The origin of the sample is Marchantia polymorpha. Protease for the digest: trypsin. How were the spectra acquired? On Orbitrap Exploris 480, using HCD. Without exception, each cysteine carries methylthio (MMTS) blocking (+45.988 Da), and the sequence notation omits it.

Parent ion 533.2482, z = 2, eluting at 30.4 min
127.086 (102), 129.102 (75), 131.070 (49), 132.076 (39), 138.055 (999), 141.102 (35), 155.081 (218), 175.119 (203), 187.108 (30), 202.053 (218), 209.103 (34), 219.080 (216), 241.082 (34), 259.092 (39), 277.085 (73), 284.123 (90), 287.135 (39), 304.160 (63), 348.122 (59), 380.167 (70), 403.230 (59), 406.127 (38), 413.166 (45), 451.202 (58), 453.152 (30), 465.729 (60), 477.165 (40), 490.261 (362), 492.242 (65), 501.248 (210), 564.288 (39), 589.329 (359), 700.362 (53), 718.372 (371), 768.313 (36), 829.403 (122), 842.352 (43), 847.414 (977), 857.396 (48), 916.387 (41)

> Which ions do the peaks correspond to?
ion	m/z
y(1) +R	175.119
y(2) +E	304.160
y(3) +V	403.230
y(4) +S	490.261
y(5) +V	589.329
y(6) +E	718.372
y(7) +E	847.414
b(2) +AM[Oxidation]	219.080
b(3) +E	348.122
b(4) +E	477.165
y(2)-NH3	287.135
y(6)-H2O	700.362
y(7)-H2O	829.403
b(2)-CH4SO	155.081
b(3)-CH4SO	284.123
b(4)-CH4SO	413.166
prec-CH4SO²⁺	501.248
int VS	187.108
int EE-H2O	241.082
int EE	259.092
int M[Oxidation]E	277.085
int M[Oxidation]EE	406.127

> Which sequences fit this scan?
{"AM[Oxidation]EEVSVER": 0.99}

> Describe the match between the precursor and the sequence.
The calculated m/z is 533.2477, so the error is +1.0 ppm.

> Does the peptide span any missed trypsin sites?
No.